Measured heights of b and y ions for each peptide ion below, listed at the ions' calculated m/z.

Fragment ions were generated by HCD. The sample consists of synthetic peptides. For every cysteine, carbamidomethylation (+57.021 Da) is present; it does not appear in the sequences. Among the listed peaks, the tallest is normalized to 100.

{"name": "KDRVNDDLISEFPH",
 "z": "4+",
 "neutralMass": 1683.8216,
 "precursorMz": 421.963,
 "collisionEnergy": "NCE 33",
 "peaks": [[156.077, 64, "y1"], [200.603, 1, "y3^2"], [244.129, 2, "b2"], [250.153, 1, "b4^2"], [253.130, 79, "y2"], [307.174, 3, "b5^2"], [308.640, 2, "y5^2"], [364.688, 14, "b6^2"], [386.203, 7, "b10^3"], [400.198, 14, "y3"], [422.201, 100, "b7^2"], [429.218, 1, "b11^3"], [478.743, 37, "b8^2"], [479.237, 17, "y8^2"], [499.299, 1, "b4"], [529.241, 5, "y4"], [535.285, 1, "b9^2"], [613.342, 3, "b5"], [616.273, 22, "y5"], [643.307, 1, "y11^2"], [643.323, 1, "b11^2"], [728.369, 6, "b6"], [729.357, 2, "y6"], [842.441, 1, "y7"], [843.396, 23, "b7"], [956.480, 5, "b8"], [957.468, 2, "y8"]]}

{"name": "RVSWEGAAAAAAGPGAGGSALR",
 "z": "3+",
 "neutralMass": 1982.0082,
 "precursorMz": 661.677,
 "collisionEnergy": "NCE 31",
 "peaks": [[175.119, 16, "y1"], [393.217, 87, "y9^2"], [421.728, 29, "y10^2"], [429.217, 34, "b8^2"], [464.735, 59, "b9^2"], [500.254, 58, "b10^2"], [503.294, 10, "y5"], [535.773, 17, "b11^2"], [560.315, 55, "y6"], [571.291, 4, "b12^2"], [599.802, 5, "b13^2"], [631.352, 22, "y7"], [688.374, 34, "y8"], [785.426, 100, "y9"], [842.448, 96, "y10"], [857.426, 31, "b8"], [913.485, 43, "y11"], [928.464, 29, "b9"], [984.522, 19, "y12"], [999.501, 23, "b10"], [1055.559, 7, "y13"], [1070.538, 17, "b11"], [1141.575, 22, "b12"], [1198.596, 31, "b13"]]}

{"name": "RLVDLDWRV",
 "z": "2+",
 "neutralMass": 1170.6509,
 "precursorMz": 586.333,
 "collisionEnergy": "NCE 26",
 "peaks": [[460.267, 95, "y3"], [484.288, 15, "b4"], [527.793, 6, "b8^2"], [688.378, 9, "y5"], [712.399, 100, "b6"], [803.405, 3, "y6"], [1015.557, 2, "y8"]]}

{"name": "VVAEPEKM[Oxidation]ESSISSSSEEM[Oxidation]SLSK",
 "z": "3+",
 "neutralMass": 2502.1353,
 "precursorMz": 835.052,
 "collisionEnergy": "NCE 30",
 "peaks": [[147.113, 21, "y1"], [199.144, 92, "b2"], [234.145, 34, "y2"], [270.181, 50, "b3"], [399.224, 51, "b4"], [434.261, 17, "y4"], [507.226, 14, "y9^2"], [515.250, 10, "b9^2"], [581.296, 12, "y5"], [602.282, 16, "b11^2"], [702.340, 25, "b13^2"], [710.339, 32, "y6"], [839.382, 23, "y7"], [926.414, 50, "y8"], [939.919, 14, "y17^2"], [1013.446, 52, "y9"], [1029.492, 22, "b9"], [1052.967, 36, "y19^2"], [1100.478, 58, "y10"], [1116.524, 23, "b10"], [1153.006, 18, "y21^2"], [1187.510, 100, "y11"], [1203.556, 30, "b11"]]}

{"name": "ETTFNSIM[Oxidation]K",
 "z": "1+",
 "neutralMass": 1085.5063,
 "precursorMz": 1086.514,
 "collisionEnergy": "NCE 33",
 "peaks": [[147.113, 9, "y1"], [231.098, 6, "b2"], [294.148, 100, "y2"], [332.145, 22, "b3"], [407.232, 38, "y3"], [479.214, 18, "b4"], [494.264, 52, "y4"], [593.257, 24, "b5"], [608.307, 30, "y5"], [680.289, 50, "b6"], [755.376, 16, "y6"], [793.373, 15, "b7"], [856.423, 13, "y7"]]}